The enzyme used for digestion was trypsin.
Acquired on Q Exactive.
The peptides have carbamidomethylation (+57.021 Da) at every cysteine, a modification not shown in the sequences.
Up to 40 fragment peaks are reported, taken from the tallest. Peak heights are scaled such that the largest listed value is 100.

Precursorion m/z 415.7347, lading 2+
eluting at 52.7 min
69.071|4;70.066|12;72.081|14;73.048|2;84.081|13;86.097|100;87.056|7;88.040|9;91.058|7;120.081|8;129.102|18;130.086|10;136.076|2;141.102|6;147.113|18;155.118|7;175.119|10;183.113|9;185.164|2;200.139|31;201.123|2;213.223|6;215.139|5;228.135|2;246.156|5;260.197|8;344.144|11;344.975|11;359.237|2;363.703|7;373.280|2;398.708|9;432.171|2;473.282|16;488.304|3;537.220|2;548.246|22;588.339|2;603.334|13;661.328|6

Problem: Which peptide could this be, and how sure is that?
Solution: NIDDLIK [high, 98%]

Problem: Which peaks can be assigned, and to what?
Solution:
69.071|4 [none];70.066|12 [none];72.081|14 [none];73.048|2 [none];84.081|13 [K-NH3 immonium];86.097|100 [L/I immonium];87.056|7 [a1];88.040|9 [D immonium];91.058|7 [none];120.081|8 [none];129.102|18 [y1-H2O];130.086|10 [y1-NH3];136.076|2 [none];141.102|6 [none];147.113|18 [y1];155.118|7 [none];175.119|10 [none];183.113|9 [none];185.164|2 [none];200.139|31 [a2];201.123|2 [none];213.223|6 [none];215.139|5 [none];228.135|2 [b2];246.156|5 [none];260.197|8 [y2];344.144|11 [int(IDD)];344.975|11 [none];359.237|2 [none];363.703|7 [none];373.280|2 [y3];398.708|9 [none];432.171|2 [none];473.282|16 [none];488.304|3 [y4];537.220|2 [none];548.246|22 [none];588.339|2 [none];603.334|13 [y5];661.328|6 [none]
Probable co-eluting peptide: FREDLINIAR, charge 3, m/z 416.23; its peaks: y1 175.12, y2 246.16, y3 359.24, y4 473.28, b4 548.25, b5 661.33